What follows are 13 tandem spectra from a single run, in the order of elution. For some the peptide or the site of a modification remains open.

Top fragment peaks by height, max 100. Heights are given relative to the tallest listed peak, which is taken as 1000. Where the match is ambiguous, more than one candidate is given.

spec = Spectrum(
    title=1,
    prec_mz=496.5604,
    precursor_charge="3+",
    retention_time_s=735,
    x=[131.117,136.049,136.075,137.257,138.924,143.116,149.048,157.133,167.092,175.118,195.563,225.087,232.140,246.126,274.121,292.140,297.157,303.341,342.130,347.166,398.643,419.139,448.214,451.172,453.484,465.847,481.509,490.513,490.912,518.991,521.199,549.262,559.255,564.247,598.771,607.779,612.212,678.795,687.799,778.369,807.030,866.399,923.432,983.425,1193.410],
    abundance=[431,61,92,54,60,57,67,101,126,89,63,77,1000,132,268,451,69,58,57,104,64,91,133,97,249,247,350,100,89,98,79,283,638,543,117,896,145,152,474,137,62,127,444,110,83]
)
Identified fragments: {"136.075": "immonium Y", "175.118": "y(1)", "232.140": "y(2)", "246.126": "a(2)", "274.121": "b(2)", "292.140": "int(PH[+57.0215])", "347.166": "y(3)", "448.214": "y(4)", "549.262": "y(5)", "559.255": "y(10)^2+", "598.771": "y(11)-H2O^2+", "607.779": "y(11)^2+", "678.795": "y(12)-H2O^2+", "687.799": "y(12)^2+", "866.399": "y(8)"}
Best candidate: IC[+57.0215]PH[+57.0215]GPGYTTDGR
Probability correct: 75%
Close rivals: something else, 25%

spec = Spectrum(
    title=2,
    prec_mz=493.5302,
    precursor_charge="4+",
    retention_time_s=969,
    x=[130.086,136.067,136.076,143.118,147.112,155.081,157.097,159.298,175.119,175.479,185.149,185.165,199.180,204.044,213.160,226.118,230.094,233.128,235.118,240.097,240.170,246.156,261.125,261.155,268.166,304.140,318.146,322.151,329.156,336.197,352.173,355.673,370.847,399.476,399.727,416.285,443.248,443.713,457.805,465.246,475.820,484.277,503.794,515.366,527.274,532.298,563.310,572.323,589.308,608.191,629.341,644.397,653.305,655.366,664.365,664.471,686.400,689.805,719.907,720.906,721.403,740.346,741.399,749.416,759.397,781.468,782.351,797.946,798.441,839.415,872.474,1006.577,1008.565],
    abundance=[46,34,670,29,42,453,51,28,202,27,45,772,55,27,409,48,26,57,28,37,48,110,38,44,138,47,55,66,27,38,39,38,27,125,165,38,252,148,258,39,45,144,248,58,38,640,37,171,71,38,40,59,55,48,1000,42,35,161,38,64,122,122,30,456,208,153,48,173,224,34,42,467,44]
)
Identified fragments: {"136.076": "immonium Y", "155.081": "int(PG)", "175.119": "y(1)", "185.165": "a(2)", "213.160": "b(2)", "226.118": "int(PQ)", "233.128": "int(YP-CO)", "235.118": "int(HP)", "261.125": "int(YP)", "268.166": "int(PGL)", "304.140": "int(PSH-H2O)", "318.146": "int(YPG)", "322.151": "int(PSH)", "336.197": "y(8)^3+", "399.476": "y(14)^4+", "399.727": "y(14)^4+ isotope", "443.248": "y(11)^3+", "503.794": "y(8)^2+", "515.366": "y(4)", "532.298": "y(14)^3+", "572.323": "y(9)^2+", "589.308": "int(PGLPSH)", "664.365": "y(11)^2+", "720.906": "y(12)^2+", "721.403": "y(12)^2+ isotope", "749.416": "y(13)^2+", "781.468": "y(6)", "797.946": "y(14)^2+", "798.441": "y(14)^2+ isotope", "1006.577": "y(8)"}
Best candidate: VIYPGLPSHPQHELVKR selected as M+1
Probability correct: 99%

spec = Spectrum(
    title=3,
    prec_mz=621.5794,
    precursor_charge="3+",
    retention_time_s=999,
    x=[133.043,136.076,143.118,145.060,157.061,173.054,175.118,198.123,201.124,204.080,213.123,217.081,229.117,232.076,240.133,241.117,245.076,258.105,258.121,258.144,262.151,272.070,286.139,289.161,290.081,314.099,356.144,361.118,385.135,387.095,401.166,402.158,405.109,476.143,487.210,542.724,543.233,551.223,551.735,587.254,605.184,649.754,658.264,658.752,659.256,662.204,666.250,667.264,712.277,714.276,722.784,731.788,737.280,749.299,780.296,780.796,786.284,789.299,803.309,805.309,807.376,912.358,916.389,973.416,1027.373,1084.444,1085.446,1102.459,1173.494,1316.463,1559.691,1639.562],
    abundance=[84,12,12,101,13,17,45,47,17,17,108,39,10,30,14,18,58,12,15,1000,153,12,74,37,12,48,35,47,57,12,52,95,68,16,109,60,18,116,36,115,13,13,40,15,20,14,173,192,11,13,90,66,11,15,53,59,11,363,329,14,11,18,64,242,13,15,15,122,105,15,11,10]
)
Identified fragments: {"133.043": "immonium C(cam)", "145.060": "a(1)", "173.054": "b(1)", "175.118": "y(1)", "201.124": "int(LD-CO)", "204.080": "int(C[+57.0215]A-CO)", "217.081": "int(ES)", "229.117": "int(LD)", "232.076": "int(C[+57.0215]A)", "245.076": "int(DE)", "258.144": "a(2)", "262.151": "y(2)", "272.070": "int(EC[+57.0215]-H2O)", "286.139": "b(2)", "290.081": "int(EC[+57.0215])", "361.118": "int(EC[+57.0215]A)", "387.095": "int(DEC[+57.0215]-H2O)", "401.166": "b(3)", "402.158": "y(6)^2+", "405.109": "int(DEC[+57.0215])", "476.143": "int(DEC[+57.0215]A)", "487.210": "y(8)^2+", "542.724": "y(9)-H2O^2+", "551.223": "y(4)", "551.735": "y(9)^2+", "587.254": "y(10)^2+", "658.264": "y(11)-H2O^2+", "658.752": "y(11)-NH3^2+", "659.256": "y(11)-NH3^2+ isotope", "666.250": "y(5)", "667.264": "y(11)^2+", "722.784": "y(12)-H2O^2+", "731.788": "y(12)^2+", "780.296": "y(13)-H2O^2+", "780.796": "y(13)-H2O^2+ isotope", "786.284": "y(6)-NH3", "789.299": "y(13)^2+", "803.309": "y(6)", "916.389": "y(7)", "973.416": "y(8)", "1084.444": "y(9)-H2O", "1085.446": "y(9)-H2O isotope", "1102.459": "y(9)", "1173.494": "y(10)"}
Best candidate: [+57.0215]-DLDEC[+57.0215]AEGLHDC[+57.0215]ESR
Probability correct: 80%
Close rivals: D[+57.0215]LDEC[+57.0215]AEGLHDC[+57.0215]ESR, 5%

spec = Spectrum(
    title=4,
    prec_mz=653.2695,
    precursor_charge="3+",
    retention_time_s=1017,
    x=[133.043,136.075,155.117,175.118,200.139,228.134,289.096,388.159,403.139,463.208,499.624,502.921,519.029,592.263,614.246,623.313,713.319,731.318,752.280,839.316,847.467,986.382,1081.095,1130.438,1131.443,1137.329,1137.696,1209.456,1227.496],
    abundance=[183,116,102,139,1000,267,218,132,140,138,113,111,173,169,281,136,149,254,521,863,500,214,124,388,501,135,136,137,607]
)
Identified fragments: {"133.043": "immonium C(cam)", "175.118": "y(1)", "200.139": "a(2)", "228.134": "b(2)", "289.096": "int(C[+57.0215]Q)", "388.159": "b(3)", "403.139": "int(C[+57.0215]QN)", "463.208": "y(3)", "614.246": "y(10)^2+", "731.318": "b(6)", "752.280": "y(5)", "839.316": "y(6)", "986.382": "y(7)", "1130.438": "y(9)", "1131.443": "y(9) isotope", "1209.456": "y(10)-H2O", "1227.496": "y(10)"}
Best candidate: [+57.0215]-GIC[+57.0215]QNTPGSFSC[+57.0215]EC[+57.0215]QR
Probability correct: 65%
Close rivals: something else, 35%

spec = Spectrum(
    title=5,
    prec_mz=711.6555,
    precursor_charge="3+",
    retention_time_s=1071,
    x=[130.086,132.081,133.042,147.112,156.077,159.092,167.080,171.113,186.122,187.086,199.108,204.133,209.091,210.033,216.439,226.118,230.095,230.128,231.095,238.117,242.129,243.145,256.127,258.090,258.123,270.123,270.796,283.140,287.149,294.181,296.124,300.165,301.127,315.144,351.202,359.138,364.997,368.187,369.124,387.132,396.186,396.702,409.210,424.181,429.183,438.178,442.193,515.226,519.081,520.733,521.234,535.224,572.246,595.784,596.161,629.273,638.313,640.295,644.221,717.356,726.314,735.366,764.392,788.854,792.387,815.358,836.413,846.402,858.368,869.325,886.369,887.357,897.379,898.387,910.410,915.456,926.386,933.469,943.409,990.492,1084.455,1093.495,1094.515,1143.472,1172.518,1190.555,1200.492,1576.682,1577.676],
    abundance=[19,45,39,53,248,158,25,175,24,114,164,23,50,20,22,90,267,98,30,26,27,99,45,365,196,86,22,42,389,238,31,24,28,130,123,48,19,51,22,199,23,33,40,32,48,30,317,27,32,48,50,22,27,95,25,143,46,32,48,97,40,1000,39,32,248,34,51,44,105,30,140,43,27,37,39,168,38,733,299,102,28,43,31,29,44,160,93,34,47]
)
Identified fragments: {"130.086": "y(1)-NH3", "133.042": "immonium C(cam)", "147.112": "y(1)", "159.092": "immonium W", "171.113": "int(PT-CO)", "199.108": "int(PT)", "230.095": "int(PC[+57.0215]-CO)", "238.117": "int(TPG-H2O)", "243.145": "int(NK)", "256.127": "int(TPG)", "258.090": "int(PC[+57.0215])", "287.149": "a(2)", "294.181": "y(2)", "301.127": "int(WN)", "315.144": "b(2)", "359.138": "int(C[+57.0215]PT)", "368.187": "y(7)^2+", "369.124": "int(PC[+57.0215]E-H2O)", "387.132": "int(PC[+57.0215]E)", "409.210": "y(3)", "429.183": "b(3)", "442.193": "int(PGTAD)", "515.226": "int(KPC[+57.0215]E)", "520.733": "b(8)^2+", "521.234": "b(8)^2+ isotope", "595.784": "y(11)^2+", "638.313": "y(6)", "644.221": "int(PC[+57.0215]EPC[+57.0215])", "717.356": "y(7)-H2O", "735.366": "y(7)", "788.854": "y(14)^2+", "836.413": "y(8)", "915.456": "y(9)-H2O", "926.386": "b(7)-NH3", "933.469": "y(9)", "943.409": "b(7)", "1093.495": "y(10)", "1190.555": "y(11)", "1200.492": "b(9)", "1576.682": "y(14)", "1577.676": "y(14) isotope"}
Best candidate: [+57.0215]-AWNKPC[+57.0215]EPC[+57.0215]PTPGTADFK
Probability correct: 65%
Close rivals: something else, 35%

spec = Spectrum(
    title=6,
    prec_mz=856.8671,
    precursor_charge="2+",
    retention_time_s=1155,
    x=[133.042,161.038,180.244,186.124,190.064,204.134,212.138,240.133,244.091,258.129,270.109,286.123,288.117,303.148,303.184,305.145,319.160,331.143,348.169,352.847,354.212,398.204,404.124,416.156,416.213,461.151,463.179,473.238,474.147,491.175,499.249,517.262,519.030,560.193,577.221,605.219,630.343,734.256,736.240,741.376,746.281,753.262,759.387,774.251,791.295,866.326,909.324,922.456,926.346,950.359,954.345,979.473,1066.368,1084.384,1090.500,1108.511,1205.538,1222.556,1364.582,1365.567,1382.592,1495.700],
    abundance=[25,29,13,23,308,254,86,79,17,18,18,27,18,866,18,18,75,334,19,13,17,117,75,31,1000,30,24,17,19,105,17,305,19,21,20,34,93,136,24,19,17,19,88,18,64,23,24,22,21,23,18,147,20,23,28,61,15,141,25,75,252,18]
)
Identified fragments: {"133.042": "immonium C(cam)", "186.124": "y(2)-H2O", "190.064": "a(1)", "204.134": "y(2)", "244.091": "int(NE)", "270.109": "int(PDG)", "303.148": "a(2)", "319.160": "y(3)", "331.143": "b(2)", "398.204": "y(4)-H2O", "404.124": "int(C[+57.0215]NE)", "416.213": "y(4)", "463.179": "a(3)", "491.175": "b(3)", "499.249": "y(5)-H2O", "517.262": "y(5)", "577.221": "a(4)", "605.219": "b(4)", "630.343": "y(6)", "734.256": "b(5)", "741.376": "y(7)-H2O", "759.387": "y(7)", "774.251": "b(6)-NH3", "922.456": "y(8)", "926.346": "a(7)", "954.345": "b(7)", "979.473": "y(9)", "1066.368": "b(8)-NH3", "1090.500": "y(10)-H2O", "1108.511": "y(10)", "1205.538": "y(11)-NH3", "1222.556": "y(11)", "1364.582": "y(12)-H2O", "1365.567": "y(12)-NH3", "1382.592": "y(12)"}
Best candidate: [+57.0215]-C[+57.0215]LC[+57.0215]NEGYELTPDGK
Probability correct: 45%
Close rivals: something else, 55%

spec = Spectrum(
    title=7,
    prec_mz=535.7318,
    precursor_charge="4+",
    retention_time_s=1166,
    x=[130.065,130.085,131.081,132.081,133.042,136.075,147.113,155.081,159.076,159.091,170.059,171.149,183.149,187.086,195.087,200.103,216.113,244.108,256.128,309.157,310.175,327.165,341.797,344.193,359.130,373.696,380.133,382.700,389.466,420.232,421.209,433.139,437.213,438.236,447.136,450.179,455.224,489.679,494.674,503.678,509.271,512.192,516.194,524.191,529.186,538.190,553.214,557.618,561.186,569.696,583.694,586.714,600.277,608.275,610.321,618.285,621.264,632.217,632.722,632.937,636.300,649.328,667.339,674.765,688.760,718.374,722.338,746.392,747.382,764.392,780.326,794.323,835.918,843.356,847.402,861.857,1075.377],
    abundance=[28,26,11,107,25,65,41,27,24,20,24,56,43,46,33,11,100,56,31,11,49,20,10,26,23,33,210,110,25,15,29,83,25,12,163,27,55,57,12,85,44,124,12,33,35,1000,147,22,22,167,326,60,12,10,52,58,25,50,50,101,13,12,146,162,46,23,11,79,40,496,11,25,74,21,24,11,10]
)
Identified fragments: {"130.085": "y(1)-NH3", "131.081": "int(GT-CO)", "133.042": "immonium C(cam)", "136.075": "immonium Y", "147.113": "y(1)", "155.081": "int(PG)", "159.076": "int(GT)", "159.091": "immonium W", "195.087": "int(GH)", "200.103": "int(AQ)", "216.113": "a(2)", "244.108": "b(2)", "256.128": "int(PGT)", "310.175": "y(2)", "327.165": "int(PGTA)", "373.696": "y(7)-H2O^2+", "382.700": "y(7)^2+", "421.209": "y(3)-NH3", "438.236": "y(3)", "447.136": "b(7)^2+", "455.224": "int(PGTAQ)", "494.674": "b(8)-H2O^2+", "503.678": "b(8)^2+", "509.271": "y(4)", "583.694": "b(9)^2+", "610.321": "y(5)", "618.285": "int(PGTAQY)", "632.217": "b(10)^2+", "632.722": "b(10)^2+ isotope", "632.937": "y(16)^3+", "649.328": "y(6)-H2O", "667.339": "y(6)", "688.760": "b(11)^2+", "764.392": "y(7)", "843.356": "y(14)-NH3^2+"}
Best candidate: GWGHQC[+57.0215]ELC[+57.0215]PLPGTAQYK + a calcium ion in place of two protons (+37.947 Da) (site open)
Probability correct: 90%

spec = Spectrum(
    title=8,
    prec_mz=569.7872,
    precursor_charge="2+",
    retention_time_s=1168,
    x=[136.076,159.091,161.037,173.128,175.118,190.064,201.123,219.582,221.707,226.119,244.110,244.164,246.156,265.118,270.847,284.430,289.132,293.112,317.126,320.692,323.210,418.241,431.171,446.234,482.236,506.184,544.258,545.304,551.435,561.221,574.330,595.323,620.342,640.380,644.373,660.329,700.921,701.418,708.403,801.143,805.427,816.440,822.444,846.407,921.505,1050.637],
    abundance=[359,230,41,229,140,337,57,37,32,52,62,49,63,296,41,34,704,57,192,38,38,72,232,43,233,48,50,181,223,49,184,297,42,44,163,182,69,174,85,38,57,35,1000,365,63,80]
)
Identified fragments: {"136.076": "immonium Y", "175.118": "y(1)", "190.064": "a(1)", "289.132": "a(2)", "317.126": "b(2)", "431.171": "b(3)", "482.236": "y(4)", "544.258": "b(4)", "595.323": "y(5)", "708.403": "y(6)", "805.427": "y(7)-NH3", "822.444": "y(7)", "921.505": "y(8)"}
Best candidate: [+57.0215]-C[+57.0215]VNIIGSYR
Probability correct: 75%
Close rivals: something else, 25%

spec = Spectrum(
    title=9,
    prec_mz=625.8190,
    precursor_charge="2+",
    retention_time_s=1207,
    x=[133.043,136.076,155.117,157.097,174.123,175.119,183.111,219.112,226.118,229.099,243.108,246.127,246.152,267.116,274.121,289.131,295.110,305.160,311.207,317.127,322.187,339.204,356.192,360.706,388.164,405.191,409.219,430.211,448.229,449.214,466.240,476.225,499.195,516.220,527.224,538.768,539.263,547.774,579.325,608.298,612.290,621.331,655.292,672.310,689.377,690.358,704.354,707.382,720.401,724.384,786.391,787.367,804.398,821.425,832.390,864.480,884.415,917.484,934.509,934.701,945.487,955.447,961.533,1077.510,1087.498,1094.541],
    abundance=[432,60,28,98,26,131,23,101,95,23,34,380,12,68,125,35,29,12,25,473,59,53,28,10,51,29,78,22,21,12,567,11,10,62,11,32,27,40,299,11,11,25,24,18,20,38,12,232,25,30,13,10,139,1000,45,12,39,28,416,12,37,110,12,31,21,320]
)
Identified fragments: {"133.043": "immonium C(cam)", "157.097": "b(2)", "175.119": "y(1)", "243.108": "int(NQ)", "246.127": "int(C[+57.0215]I-CO)", "274.121": "int(C[+57.0215]I)", "289.131": "a(3)", "305.160": "y(2)-NH3", "317.127": "b(3)", "322.187": "y(2)", "356.192": "int(INQ)", "388.164": "int(C[+57.0215]IN)", "409.219": "y(3)", "430.211": "b(4)", "448.229": "y(4)-H2O", "449.214": "y(4)-NH3", "466.240": "y(4)", "516.220": "int(C[+57.0215]INQ)", "527.224": "b(5)-NH3", "538.768": "y(9)-H2O^2+", "539.263": "y(9)-NH3^2+", "547.774": "y(9)^2+", "579.325": "y(5)", "655.292": "b(6)-NH3", "672.310": "b(6)", "689.377": "y(6)-H2O", "690.358": "y(6)-NH3", "707.382": "y(6)", "804.398": "y(7)-NH3", "821.425": "y(7)", "917.484": "y(8)-NH3", "934.509": "y(8)", "1077.510": "y(9)-NH3", "1094.541": "y(9)"}
Best candidate: GVC[+57.0215]INQIGSFR
Probability correct: 99%

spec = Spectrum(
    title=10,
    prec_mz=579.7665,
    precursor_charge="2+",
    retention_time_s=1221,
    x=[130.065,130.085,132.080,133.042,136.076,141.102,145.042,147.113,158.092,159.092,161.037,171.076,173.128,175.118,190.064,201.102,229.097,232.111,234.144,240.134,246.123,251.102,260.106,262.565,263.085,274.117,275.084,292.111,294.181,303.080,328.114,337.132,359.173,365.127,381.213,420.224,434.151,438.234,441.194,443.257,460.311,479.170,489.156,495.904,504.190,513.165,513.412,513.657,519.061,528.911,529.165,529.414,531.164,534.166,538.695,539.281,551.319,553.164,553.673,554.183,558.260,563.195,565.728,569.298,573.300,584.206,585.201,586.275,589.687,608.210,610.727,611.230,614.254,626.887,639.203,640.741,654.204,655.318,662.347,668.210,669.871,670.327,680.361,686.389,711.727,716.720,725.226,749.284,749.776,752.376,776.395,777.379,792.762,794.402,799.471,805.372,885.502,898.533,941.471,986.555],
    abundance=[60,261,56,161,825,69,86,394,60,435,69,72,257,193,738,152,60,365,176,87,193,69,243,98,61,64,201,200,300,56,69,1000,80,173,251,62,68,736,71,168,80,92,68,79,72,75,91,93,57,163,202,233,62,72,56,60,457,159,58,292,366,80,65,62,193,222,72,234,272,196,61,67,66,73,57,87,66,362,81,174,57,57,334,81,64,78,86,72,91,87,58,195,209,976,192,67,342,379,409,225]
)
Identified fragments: {"130.085": "y(1)-NH3", "133.042": "immonium C(cam)", "147.113": "y(1)", "190.064": "a(1)", "294.181": "y(2)", "337.132": "a(2)", "365.127": "b(2)", "381.213": "y(3)", "420.224": "y(4)-H2O", "438.234": "y(4)", "479.170": "b(3)", "551.319": "y(5)", "608.210": "b(4)", "662.347": "y(6)-H2O", "680.361": "y(6)", "776.395": "y(7)-H2O", "777.379": "y(7)-NH3", "794.402": "y(7)", "941.471": "y(8)"}
Best candidate: [+57.0215]-C[+57.0215]FNEIGSFK
Probability correct: 75%
Close rivals: something else, 25%

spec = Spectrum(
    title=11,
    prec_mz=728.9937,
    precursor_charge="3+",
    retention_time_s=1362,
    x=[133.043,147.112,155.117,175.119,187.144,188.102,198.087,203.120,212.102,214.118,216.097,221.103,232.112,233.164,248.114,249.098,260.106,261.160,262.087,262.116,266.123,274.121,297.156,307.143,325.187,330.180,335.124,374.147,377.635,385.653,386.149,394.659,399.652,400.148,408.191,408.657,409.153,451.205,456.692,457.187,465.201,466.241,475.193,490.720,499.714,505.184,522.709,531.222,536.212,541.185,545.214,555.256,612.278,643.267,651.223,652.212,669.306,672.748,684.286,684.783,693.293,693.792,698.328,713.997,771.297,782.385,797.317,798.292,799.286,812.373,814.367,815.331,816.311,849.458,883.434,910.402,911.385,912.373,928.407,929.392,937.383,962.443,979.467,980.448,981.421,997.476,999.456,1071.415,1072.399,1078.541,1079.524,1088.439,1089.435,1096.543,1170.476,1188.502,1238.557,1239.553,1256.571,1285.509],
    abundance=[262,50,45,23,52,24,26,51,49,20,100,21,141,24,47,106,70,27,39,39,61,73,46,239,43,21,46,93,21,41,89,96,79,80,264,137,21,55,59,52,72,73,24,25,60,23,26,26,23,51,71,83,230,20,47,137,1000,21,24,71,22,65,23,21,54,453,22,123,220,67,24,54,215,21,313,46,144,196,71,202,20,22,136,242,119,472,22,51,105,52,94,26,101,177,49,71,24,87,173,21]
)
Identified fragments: {"133.043": "immonium C(cam)", "147.112": "y(1)", "188.102": "int(NT-CO)", "198.087": "int(NT-H2O)", "214.118": "int(VN)", "216.097": "int(NT)", "232.112": "int(C[+57.0215]V-CO)", "233.164": "int(FL-CO)", "248.114": "b(2)-H2O", "249.098": "b(2)-NH3", "260.106": "int(C[+57.0215]V)", "261.160": "int(FL)", "262.087": "b(4)-H2O^2+", "262.116": "int(GGF)", "266.123": "b(2)", "274.121": "int(LC[+57.0215])", "307.143": "y(2)", "335.124": "b(5)^2+", "374.147": "int(C[+57.0215]VN)", "399.652": "b(6)-H2O^2+", "400.148": "b(6)-NH3^2+", "408.191": "y(3)", "408.657": "b(6)^2+", "409.153": "int(FTC[+57.0215])", "456.692": "b(7)-NH3^2+", "465.201": "b(7)^2+", "475.193": "int(C[+57.0215]VNT)", "490.720": "y(9)-NH3^2+", "536.212": "b(8)-H2O^2+", "541.185": "b(4)", "545.214": "b(8)^2+", "555.256": "y(4)", "612.278": "y(5)", "643.267": "b(10)-NH3^2+", "651.223": "b(5)-H2O", "652.212": "b(5)-NH3", "669.306": "y(6)", "693.293": "b(11)-H2O^2+", "693.792": "b(11)-NH3^2+", "782.385": "y(7)", "798.292": "b(6)-H2O", "799.286": "b(6)-NH3", "816.311": "b(6)", "883.434": "y(8)", "911.385": "b(7)-H2O", "912.373": "b(7)-NH3", "929.392": "b(7)", "979.467": "y(9)-H2O", "980.448": "y(9)-NH3", "997.476": "y(9)", "1071.415": "b(8)-H2O", "1072.399": "b(8)-NH3", "1078.541": "y(10)-H2O", "1079.524": "y(10)-NH3", "1089.435": "b(8)", "1096.543": "y(10)", "1170.476": "b(9)-H2O", "1188.502": "b(9)", "1238.557": "y(11)-H2O", "1239.553": "y(11)-NH3", "1256.571": "y(11)", "1285.509": "b(10)-NH3"}
Best candidate: QHN[+0.9840]C[+57.0215]QFLC[+57.0215]VNTIGGFTC[+57.0215]K
Probability correct: 50%
Close rivals: QHN[+0.9840]C[+57.0215]QFLC[+57.0215]VNTLGGFTC[+57.0215]K, 50%

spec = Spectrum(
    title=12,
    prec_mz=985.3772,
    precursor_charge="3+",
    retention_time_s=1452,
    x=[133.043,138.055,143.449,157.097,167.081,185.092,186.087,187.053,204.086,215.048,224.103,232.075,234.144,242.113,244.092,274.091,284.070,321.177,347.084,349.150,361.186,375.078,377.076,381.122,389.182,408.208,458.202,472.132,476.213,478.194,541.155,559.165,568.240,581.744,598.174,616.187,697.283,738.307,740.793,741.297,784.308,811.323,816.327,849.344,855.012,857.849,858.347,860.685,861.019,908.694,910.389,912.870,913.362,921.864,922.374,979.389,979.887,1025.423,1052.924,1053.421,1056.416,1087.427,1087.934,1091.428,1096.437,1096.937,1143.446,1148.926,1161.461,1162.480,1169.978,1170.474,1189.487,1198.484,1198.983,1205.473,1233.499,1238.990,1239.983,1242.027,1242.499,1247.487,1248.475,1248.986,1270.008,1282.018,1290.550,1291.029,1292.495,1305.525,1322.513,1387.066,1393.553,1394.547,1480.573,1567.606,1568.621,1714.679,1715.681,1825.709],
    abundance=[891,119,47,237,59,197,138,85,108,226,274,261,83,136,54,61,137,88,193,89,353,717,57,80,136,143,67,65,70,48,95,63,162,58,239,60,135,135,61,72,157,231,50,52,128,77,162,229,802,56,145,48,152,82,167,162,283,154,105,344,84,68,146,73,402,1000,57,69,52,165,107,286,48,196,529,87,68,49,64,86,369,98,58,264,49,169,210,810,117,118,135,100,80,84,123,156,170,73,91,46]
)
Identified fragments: -
Best candidate: no reliable match

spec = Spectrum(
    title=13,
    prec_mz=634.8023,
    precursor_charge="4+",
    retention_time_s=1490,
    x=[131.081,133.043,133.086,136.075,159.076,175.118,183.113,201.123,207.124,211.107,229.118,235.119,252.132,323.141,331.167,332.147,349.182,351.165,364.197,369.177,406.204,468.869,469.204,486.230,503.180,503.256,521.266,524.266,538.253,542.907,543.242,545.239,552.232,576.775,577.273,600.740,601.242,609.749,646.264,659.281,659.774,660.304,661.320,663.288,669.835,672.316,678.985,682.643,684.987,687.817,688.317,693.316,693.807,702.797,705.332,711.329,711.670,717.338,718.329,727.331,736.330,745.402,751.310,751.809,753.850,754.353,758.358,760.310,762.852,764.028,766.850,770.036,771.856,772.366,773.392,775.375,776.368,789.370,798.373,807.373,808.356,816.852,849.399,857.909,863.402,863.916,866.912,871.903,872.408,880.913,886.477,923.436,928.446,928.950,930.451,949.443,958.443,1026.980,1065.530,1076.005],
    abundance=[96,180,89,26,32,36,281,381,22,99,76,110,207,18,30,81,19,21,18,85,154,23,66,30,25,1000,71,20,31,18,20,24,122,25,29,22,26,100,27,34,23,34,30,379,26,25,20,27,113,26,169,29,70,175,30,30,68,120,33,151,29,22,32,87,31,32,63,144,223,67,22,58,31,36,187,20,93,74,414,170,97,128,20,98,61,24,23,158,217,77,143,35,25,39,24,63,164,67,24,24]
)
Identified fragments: {"131.081": "int(GT-CO)", "133.043": "immonium C(cam)", "159.076": "int(GT)", "175.118": "y(1)", "201.123": "a(2)", "207.124": "int(PH-CO)", "211.107": "b(2)-H2O", "229.118": "b(2)", "235.119": "int(PH)", "252.132": "y(5)^2+", "323.141": "y(6)-H2O^2+", "332.147": "y(6)^2+", "349.182": "y(3)", "369.177": "b(4)-H2O", "406.204": "y(4)", "486.230": "y(5)-NH3", "503.256": "y(5)", "600.740": "y(11)-H2O^2+", "601.242": "y(11)-H2O^2+ isotope", "609.749": "y(11)^2+", "646.264": "y(6)-NH3", "659.281": "y(12)^2+", "660.304": "b(7)-H2O", "663.288": "y(6)", "684.987": "y(19)^3+", "702.797": "y(13)^2+", "717.338": "y(20)^3+", "727.331": "b(14)-H2O^2+", "751.310": "y(14)-H2O^2+", "758.358": "y(7)-H2O", "760.310": "y(14)^2+", "762.852": "b(15)-H2O^2+", "770.036": "y(22)^3+", "771.856": "b(15)^2+", "773.392": "b(8)-H2O", "776.368": "y(7)", "798.373": "b(16)-H2O^2+", "807.373": "b(16)^2+", "816.852": "y(15)^2+", "871.903": "b(17)-H2O^2+", "872.408": "b(17)-H2O^2+ isotope", "880.913": "b(17)^2+", "886.477": "b(9)-H2O", "923.436": "y(8)", "928.446": "b(18)-H2O^2+", "928.950": "b(18)-H2O^2+ isotope", "949.443": "y(18)-H2O^2+", "958.443": "y(18)^2+", "1026.980": "y(19)^2+"}
Best candidate: EVGTPHGIILDSVDAAFIC[+57.0215]PGSSR with a calcium ion in place of two protons (+37.947 Da); the site is not settled
Probability correct: 90%

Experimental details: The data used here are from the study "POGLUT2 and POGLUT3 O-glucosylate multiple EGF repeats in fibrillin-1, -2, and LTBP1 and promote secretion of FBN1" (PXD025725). Organism of origin: Homo sapiens. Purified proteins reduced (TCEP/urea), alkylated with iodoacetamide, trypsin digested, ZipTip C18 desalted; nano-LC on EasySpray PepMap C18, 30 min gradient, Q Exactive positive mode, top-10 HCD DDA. Recorded for this sample: strain: HEK293T; material: recombinant protein purified from conditioned medium; genotype: wild type; protein: FBN2 C-terminal fragment. The digesting enzyme was trypsin. Fragmentation by HCD; spectra measured on Q Exactive.